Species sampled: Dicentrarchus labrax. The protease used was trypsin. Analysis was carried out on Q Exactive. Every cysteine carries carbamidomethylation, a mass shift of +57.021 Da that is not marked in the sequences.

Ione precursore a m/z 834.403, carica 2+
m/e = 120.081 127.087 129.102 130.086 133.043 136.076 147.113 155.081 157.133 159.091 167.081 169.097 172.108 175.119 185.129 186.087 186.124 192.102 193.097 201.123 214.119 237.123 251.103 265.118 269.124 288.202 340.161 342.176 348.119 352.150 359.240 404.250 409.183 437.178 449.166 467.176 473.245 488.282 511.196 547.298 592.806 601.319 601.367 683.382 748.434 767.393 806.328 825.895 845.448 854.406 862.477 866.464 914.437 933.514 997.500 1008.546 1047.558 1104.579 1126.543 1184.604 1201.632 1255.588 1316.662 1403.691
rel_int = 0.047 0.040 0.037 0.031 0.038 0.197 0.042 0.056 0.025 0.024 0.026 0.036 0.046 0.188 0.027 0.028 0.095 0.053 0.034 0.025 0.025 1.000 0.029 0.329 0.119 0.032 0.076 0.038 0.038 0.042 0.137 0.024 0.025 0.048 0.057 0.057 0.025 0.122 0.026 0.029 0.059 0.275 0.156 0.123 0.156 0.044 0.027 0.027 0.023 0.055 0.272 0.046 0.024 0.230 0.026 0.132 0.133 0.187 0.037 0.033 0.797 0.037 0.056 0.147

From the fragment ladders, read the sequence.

In neutral form, the 2+ precursor at m/z 834.403 has a mass of 1666.791 Da.

Take water plus a proton (19.018) as the start and read the y series from the C-terminus:
y1 175.119: +156.101 = R
y2 288.202: +113.083 = L/I
y3 359.240: +71.038 = A
y4 488.282: +129.042 = E
y5 601.367: +113.085 = L/I
y6 748.434: +147.067 = F
y7 862.477: +114.043 = N
y8 933.514: +71.037 = A
y9 1047.558: +114.044 = N
y10 1104.579: +57.021 = G
y11 1201.632: +97.053 = P
y12 1316.662: +115.030 = D
y13 1403.691: +87.029 = S
Difference between MH+ and the last y ion: 264.11 = a mass that would fit T + Y

b ions read from the N-terminal end; the starting point is a proton (1.007):
b2 265.118: +264.111 = a mass that would fit T + Y
b3 352.150: +87.032 = S
b4 467.176: +115.026 = D
b? 806.328: +339.152 = residues not identified by this step

The steps fix {264.111}SDPGNANFLEALR, where a mass stands for residues that they leave open. L is written for L/I.

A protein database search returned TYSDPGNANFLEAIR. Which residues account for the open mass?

The gap of 264.111 is TY, calculated 264.111.
Calculated mass 1666.795 Da; observed 1666.791 Da.

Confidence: near certain, 99%
Peak labels: 237.123 a(2), 1201.632 y(11), 265.118 b(2), 601.319 y(11)^2+, 862.477 y(7), 933.514 y(8), 136.076 Y immonium, 175.119 y(1), 1104.579 y(10), 748.434 y(6), 601.367 y(5), 1403.691 y(13), 359.240 y(3), 1047.558 y(9), 488.282 y(4), 269.124 internal-PGN, 340.161 internal-PGNA, 592.806 y(11)-NH3^2+, 449.166 b(4)-H2O, 467.176 b(4), 155.081 internal-PG, 1316.662 y(12), 120.081 F immonium, 352.150 b(3), 127.087 internal-PG-CO, 1184.604 y(11)-NH3, 288.202 y(2), 251.103 internal-YS, 186.087 internal-NA, 825.895 p-NH3^2+, 806.328 b(8), 185.129 internal-AI, 157.133 internal-AI-CO, 845.448 y(7)-NH3